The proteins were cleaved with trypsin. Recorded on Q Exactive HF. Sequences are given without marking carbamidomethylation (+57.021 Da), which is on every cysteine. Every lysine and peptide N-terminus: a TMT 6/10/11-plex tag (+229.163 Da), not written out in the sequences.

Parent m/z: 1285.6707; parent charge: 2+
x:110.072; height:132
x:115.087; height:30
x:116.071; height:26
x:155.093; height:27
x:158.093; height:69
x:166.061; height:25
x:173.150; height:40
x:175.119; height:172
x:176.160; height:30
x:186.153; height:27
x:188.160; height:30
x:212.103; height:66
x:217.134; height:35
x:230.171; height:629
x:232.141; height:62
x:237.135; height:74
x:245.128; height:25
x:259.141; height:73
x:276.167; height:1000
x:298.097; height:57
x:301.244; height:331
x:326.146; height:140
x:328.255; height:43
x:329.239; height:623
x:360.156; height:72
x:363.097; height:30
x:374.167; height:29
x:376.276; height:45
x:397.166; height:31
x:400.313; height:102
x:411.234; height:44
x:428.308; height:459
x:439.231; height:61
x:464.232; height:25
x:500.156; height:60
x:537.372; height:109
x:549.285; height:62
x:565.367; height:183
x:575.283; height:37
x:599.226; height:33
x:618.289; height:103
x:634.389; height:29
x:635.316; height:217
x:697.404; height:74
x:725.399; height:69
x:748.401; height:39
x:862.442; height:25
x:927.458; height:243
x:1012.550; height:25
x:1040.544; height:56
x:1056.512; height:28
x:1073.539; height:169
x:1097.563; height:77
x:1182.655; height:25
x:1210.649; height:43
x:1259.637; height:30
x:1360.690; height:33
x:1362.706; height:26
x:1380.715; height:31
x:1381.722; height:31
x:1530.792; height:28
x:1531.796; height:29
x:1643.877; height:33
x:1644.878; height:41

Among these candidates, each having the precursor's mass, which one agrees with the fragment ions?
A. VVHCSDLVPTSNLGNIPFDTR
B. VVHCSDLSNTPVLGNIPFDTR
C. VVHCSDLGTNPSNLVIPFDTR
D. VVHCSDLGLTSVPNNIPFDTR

D. How many b and y ions does each candidate match? 13 for A, 13 for B, 14 for C and 18 for D.

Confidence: 99%
Marked peaks: y2 = 276.167, whole tag = 230.171, b1 = 329.239, b2 = 428.308, a1 = 301.244, b6 = 927.458, y5 = 635.316, b3 = 565.367, y1 = 175.119, y9 = 1073.539, int. PNN = 326.146, imm(H) = 110.072, a3 = 537.372, y5-17 = 618.289, a2 = 400.313, b8 = 1097.563, int. VH = 237.135, a4 = 697.404, y2-17 = 259.141, int. PFD = 360.156, y1-17 = 158.093, b4 = 725.399, int. PN = 212.103, int. PNNI = 439.231, int. HCSD = 500.156, int. HC = 298.097, b7 = 1040.544, b9 = 1210.649, y15 M+1 = 1644.878, y6 = 748.401, int. PF-28 = 217.134, y12 = 1360.690, y15 = 1643.877, b11-18 M+1 = 1381.722, int. VHC = 397.166, b11-18 = 1380.715, y11 = 1259.637, int. CSD = 363.097, y14 M+1 = 1531.796, y3-17 = 374.167, y14 = 1530.792, y9-17 = 1056.512, y7 = 862.442, int. PF = 245.128, a7 = 1012.550, a9 = 1182.655